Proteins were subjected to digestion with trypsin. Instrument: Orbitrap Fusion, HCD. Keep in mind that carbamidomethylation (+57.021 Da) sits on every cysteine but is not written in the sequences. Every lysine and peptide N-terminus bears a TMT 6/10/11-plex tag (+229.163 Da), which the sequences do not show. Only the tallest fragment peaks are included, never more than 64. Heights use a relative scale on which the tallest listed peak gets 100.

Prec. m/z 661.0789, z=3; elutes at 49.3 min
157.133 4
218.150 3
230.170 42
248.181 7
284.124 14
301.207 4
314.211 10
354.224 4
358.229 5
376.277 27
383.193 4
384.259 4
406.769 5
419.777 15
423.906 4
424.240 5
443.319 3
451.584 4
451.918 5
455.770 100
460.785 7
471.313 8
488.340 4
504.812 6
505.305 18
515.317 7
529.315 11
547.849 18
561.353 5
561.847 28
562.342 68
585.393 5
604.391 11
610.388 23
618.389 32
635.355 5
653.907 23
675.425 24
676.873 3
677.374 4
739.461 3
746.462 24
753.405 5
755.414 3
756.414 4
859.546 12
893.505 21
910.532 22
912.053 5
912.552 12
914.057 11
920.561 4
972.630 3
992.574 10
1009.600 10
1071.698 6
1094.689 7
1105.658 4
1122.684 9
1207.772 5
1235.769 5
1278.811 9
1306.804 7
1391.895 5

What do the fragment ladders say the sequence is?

The neutral mass is 1980.215 Da for the 3+ precursor at m/z 661.0789.

y series read C-terminus first; origin at water plus a proton (19.018):
y1 376.277: +357.259 = K(+229.16)
y 562.342: +186.065 = perhaps W, or A + D, or E + G (order unknown)
y 675.425: +113.083 = L/I
y 746.462: +71.037 = A
y 859.546: +113.084 = L/I
y 972.630: +113.084 = L/I
y 1071.698: +99.068 = V
What is left from the last y ion to MH+: 909.52 = residues not identified by this step

b ions: N-terminus first, starting mass one proton (1.007):
b1 301.207: +300.200 = A with the terminal +229.16
b2 358.229: +57.022 = G
b3 471.313: +113.084 = L/I
b 910.532: +439.219 = residues not identified by this step
b 1009.600: +99.068 = V
b 1122.684: +113.084 = L/I
b 1235.769: +113.085 = L/I
b 1306.804: +71.035 = A

These steps get as far as AGL<439.219>VLLAL<186.065>K, leaving the gaps open. I and L are not distinguished.

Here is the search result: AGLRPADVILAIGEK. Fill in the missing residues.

439.219 = RPAD (calculated 439.218)
186.065 = GE (calculated 186.064)
The whole peptide comes to 1980.214 Da, against 1980.215 measured.

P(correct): 99%
Peak identities:
230.170: intact tag
284.124: int. PAD
301.207: b1
314.211: b4++
354.224: b5-NH3++
358.229: b2
376.277: y1
383.193: int. PADV
443.319: a3
455.770: b7++
471.313: b3
505.305: b8++
561.847: b9++
562.342: y3
610.388: b4-NH3
618.389: b10++
653.907: b11++
675.425: y4
746.462: y5
859.546: y6
893.505: b7-NH3
910.532: b7
972.630: y7
992.574: b8-NH3
1009.600: b8
1071.698: y8
1094.689: a9
1105.658: b9-NH3
1122.684: b9
1207.772: a10
1235.769: b10
1278.811: a11
1306.804: b11